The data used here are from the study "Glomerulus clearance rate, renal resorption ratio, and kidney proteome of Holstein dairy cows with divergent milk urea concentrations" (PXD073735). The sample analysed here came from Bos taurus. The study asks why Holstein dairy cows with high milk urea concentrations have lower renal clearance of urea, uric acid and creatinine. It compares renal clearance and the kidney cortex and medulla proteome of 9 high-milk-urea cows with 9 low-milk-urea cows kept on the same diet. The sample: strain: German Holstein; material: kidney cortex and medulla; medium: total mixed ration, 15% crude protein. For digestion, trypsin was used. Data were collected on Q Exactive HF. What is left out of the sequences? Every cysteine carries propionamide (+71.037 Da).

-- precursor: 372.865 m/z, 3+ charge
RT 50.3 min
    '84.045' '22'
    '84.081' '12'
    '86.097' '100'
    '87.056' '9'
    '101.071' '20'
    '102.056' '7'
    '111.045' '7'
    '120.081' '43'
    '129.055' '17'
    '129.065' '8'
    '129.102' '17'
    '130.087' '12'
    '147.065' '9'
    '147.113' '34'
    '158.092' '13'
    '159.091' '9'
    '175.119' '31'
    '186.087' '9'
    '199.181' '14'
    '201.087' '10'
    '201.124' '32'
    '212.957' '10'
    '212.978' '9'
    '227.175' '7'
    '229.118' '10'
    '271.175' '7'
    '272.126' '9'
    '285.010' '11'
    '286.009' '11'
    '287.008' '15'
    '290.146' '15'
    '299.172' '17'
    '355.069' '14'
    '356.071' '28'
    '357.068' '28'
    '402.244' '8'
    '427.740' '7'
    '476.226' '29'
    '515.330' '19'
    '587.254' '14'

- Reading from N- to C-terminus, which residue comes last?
  Arginine [R].

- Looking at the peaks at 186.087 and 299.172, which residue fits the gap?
  The distance between the peaks is 113.085, which fits the residue mass of leucine or isoleucine (L/I), 113.084.

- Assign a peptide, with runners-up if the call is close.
  NAILTQWDR
P(correct): 98%

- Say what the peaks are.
  imm. Q-NH3 = 84.045; imm. L/I = 86.097; a1 = 87.056; imm. Q = 101.071; a2 = 158.092; imm. W = 159.091; y1 = 175.119; b2 = 186.087; a3 = 271.175; y2 = 290.146; b3 = 299.172; y3 = 476.226; y4-NH3 = 587.254

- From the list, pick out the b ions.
  b2 and b3.